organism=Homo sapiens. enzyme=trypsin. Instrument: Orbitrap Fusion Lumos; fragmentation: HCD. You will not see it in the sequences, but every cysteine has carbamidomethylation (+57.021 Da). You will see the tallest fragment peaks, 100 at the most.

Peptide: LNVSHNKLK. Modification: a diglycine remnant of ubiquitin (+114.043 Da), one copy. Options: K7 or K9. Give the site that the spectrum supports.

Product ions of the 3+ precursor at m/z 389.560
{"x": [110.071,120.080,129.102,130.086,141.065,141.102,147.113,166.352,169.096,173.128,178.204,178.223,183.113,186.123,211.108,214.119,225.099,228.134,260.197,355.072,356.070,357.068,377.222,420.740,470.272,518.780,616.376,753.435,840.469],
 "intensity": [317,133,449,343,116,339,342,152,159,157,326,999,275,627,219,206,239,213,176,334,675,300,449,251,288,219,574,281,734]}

The modified residue is K7: LNVSHNK(+114.04)LK. The site that agrees with y1 at 147.113 and y2 at 260.197 is K7 and not K9.

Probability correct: 99%
Annotation:
* 147.113 = y1
* 260.197 = y2
* 616.376 = y4
* 753.435 = y5
* 377.222 = y5++
* 840.469 = y6
* 420.740 = y6++
* 470.272 = y7++
* 228.134 = b2
* 129.102 = y1-H2O
* 130.086 = y1-NH3
* 518.780 = y8-NH3++
* 211.108 = b2-NH3
* 186.123 = int(NV-CO)
* 214.119 = int(NV)
* 225.099 = int(SH)
* 110.071 = imm. H